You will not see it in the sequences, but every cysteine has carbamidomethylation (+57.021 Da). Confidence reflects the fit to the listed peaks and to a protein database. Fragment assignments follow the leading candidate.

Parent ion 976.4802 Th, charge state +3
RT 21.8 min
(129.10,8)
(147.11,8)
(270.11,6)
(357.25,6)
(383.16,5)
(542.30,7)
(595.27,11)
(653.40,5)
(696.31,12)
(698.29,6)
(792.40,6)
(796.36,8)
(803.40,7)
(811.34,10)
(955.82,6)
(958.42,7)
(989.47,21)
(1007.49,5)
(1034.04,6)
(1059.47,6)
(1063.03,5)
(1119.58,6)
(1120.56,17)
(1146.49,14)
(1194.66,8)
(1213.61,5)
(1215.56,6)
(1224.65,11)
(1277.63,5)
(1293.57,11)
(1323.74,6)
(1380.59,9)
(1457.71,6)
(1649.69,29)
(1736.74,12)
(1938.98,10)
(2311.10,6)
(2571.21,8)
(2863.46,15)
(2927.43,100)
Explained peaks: y1 +K (147.11) | y3 +PL (357.25) | y6 +PAQ (653.40) | y10 (1224.65) | y11 +V (1323.74) | y16 (1938.98) | y18 2+ +GE (1063.03) | y20 +GE (2311.10) | b7 (803.40) | b9 +GE (989.47) | b11 +PE (1215.56) | b13 +EL (1457.71) | b22 (2571.21) | y22-H2O 2+ (1277.63) | b17-NH3 2+ (958.42) | precursor (2927.43)
Sequence: KLNFNGEGEPEELM[Oxidation]VDNWRPAQPLK [0.90]
Modified residues: oxidation on M14
Elemental formula: C129H199N35O41S
Precursor error: -3.3 ppm
Matched intensity: 49%
Bond coverage: 10 of 24
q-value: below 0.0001
Protein match: Carbonic anhydrase 2 (CA2, P00918)
Location: 227-251
Taxon: Homo sapiens
Observed mass: 2926.419 Da
Order taken from the database: K1-N5, G6-E7, G8-E9, P10-E11, E12-L13, D16-R19, P20-Q22, P23-L24
Further peaks fit a co-eluting peptide: TLSPGDSFSTFDTPYCR (2+, m/z 975.93): y4 (595.27) | y5 (696.31) | y6 (811.34) | y9 (1146.49) | y11 (1380.59) | y14 (1649.69)

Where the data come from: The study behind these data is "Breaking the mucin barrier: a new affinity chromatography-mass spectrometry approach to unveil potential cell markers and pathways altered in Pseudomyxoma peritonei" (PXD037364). Species in the dataset: Homo sapiens and Trypanosoma cruzi cruzi. The peptides come from proteins digested with trypsin. Mass spectrometer: TripleTOF 6600.